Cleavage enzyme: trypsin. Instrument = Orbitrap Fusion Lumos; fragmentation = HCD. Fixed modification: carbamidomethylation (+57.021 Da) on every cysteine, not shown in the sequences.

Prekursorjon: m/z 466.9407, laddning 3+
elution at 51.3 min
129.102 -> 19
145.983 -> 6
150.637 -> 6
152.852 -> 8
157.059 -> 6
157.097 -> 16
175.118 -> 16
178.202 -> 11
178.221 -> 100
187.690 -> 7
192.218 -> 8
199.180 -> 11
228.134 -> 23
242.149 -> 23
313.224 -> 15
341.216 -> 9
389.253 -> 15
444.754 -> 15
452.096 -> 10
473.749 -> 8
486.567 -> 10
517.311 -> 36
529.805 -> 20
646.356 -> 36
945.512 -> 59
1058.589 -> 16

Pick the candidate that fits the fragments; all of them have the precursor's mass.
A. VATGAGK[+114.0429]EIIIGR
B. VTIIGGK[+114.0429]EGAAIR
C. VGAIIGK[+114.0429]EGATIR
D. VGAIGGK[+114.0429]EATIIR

Answer: C (VGAIIGK[+114.0429]EGATIR). The number of matched b and y ions is 1 for A, 1 for B, 11 for C and 6 for D.

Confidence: near certain, 99%
Ion assignments:
129.102,a2
157.097,b2
175.118,y1
228.134,b3
242.149,GAI internal
313.224,a4
341.216,b4
389.253,y3
444.754,y7²⁺
517.311,y5
529.805,y9²⁺
646.356,y6
945.512,y8
1058.589,y9